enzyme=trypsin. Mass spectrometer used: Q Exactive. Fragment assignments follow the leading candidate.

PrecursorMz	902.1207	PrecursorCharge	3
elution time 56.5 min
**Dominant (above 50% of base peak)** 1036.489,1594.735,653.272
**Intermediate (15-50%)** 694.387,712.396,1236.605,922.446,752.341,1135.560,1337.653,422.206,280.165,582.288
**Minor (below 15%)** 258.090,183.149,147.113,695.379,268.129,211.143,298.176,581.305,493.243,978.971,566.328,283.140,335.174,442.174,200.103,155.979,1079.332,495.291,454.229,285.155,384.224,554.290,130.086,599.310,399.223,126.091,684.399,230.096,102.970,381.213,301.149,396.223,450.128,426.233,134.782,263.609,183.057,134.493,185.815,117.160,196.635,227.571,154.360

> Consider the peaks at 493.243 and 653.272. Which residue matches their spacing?
The two peaks differ by 160.029; this matches cysteine (C) with carbamidomethylation, residue mass 160.031.

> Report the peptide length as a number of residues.
Residue count: 26.

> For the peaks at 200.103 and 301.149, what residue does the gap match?
Between the peaks lies a gap of 101.046, matching threonine (T), for which the residue mass is 101.048.

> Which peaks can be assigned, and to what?
y1+ 147.113 | y3+ 335.174 | y4+ 422.206 | y5+ 493.243 | y6+ 653.272 | y7+ 752.341 | y8+ 922.446 | y9+ 1036.489 | y10+ 1135.560 | y11+ 1236.605 | y12+ 1337.653 | y14+ 1594.735 | b2+ 200.103 | b3+ 301.149 | b7+ 599.310 | b8+ 712.396 | y1-NH3+ 130.086 | b3-H2O+ 283.140 | b4-H2O+ 396.223 | b5-NH3+ 454.229 | b7-H2O+ 581.305 | b7-NH3+ 582.288 | b8-H2O+ 694.387 | a8+ 684.399 | internal-LP-CO 183.149 | internal-LP 211.143 | internal-PC(cam)-CO 230.096 | internal-PC(cam) 258.090 | internal-PIS-H2O 280.165 | internal-NK(ac) 285.155 | internal-PIS 298.176 | internal-VNK(ac) 384.224 | internal-PIST 399.223 | immonium K(ac)-NH3 126.091

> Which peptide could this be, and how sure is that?
QATLGAGLPISTPC(cam)TTVNK(ac)VC(cam)ASGMK
How sure: secure, 99%
Next best: nothing close

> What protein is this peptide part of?
Acetyl-CoA acetyltransferase, mitochondrial (Acat1, Q8QZT1), residues 103 to 128.

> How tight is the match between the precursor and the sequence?
Theory gives m/z 902.1204; the error is then +0.3 ppm.

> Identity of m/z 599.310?
The ion b7+ gives the peak at m/z 599.310; it corresponds to the first 7 residues (QATLGAG), charge 1+.

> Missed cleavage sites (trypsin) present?
There are none.